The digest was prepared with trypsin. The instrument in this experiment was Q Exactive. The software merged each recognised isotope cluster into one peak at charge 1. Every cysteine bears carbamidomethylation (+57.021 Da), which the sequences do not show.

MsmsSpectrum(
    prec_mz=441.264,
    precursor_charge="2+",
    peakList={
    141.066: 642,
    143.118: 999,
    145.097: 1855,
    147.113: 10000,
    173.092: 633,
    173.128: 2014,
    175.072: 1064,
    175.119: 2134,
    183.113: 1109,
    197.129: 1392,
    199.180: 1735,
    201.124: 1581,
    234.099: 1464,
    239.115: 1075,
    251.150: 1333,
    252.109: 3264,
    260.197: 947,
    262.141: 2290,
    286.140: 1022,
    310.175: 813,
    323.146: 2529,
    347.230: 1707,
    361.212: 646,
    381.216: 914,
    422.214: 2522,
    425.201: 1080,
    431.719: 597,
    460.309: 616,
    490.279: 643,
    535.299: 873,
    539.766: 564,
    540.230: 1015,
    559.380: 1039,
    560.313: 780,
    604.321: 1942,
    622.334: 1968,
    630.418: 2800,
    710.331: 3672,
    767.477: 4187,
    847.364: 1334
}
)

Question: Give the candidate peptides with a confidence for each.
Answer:
  GGHAVISIK (very high)

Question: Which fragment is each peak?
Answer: 147.113 is y1, 260.197 is y2, 347.230 is y3, 460.309 is y4, 559.380 is y5, 630.418 is y6, 767.477 is y7, 252.109 is b3, 323.146 is b4, 422.214 is b5, 535.299 is b6, 622.334 is b7, 234.099 is b3-H2O, 604.321 is b7-H2O, 173.128 is int. IS-CO, 183.113 is int. IS-H2O, 201.124 is int. IS

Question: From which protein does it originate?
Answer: rRNA 2'-O-methyltransferase fibrillarin (fib-1, Q22053), residues 288 to 296.

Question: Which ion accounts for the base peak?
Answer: m/z 147.113 is due to y1, that is, the last residue (K), charge 1+.

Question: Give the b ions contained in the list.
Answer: b3, b4, b5, b6 and b7.